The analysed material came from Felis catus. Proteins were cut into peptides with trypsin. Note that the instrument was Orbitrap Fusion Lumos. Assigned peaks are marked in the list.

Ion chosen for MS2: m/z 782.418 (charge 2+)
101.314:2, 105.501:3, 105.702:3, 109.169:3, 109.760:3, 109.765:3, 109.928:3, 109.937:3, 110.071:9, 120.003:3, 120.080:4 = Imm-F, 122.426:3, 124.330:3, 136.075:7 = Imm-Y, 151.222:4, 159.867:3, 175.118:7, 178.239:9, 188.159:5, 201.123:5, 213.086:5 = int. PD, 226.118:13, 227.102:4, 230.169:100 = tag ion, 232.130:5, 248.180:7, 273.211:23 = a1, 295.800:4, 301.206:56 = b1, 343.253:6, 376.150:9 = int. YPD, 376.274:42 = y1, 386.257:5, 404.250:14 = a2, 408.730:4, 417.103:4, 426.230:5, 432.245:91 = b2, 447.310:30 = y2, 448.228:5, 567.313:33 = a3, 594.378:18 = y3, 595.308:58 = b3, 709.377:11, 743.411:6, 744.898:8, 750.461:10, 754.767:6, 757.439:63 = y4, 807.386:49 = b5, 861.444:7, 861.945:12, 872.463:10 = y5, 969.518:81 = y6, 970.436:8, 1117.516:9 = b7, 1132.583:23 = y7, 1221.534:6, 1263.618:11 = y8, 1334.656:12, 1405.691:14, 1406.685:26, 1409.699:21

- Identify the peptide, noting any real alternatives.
  [TMT6plex]-AMYPDYFAK[TMT6plex], high

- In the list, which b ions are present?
  b1, b2, b3, b5 and b7.

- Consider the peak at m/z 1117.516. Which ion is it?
  m/z 1117.516 is assigned as b7, that is, the first 7 residues (AMYPDYF), charge 1+.

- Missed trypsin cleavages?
  Missed sites: 0.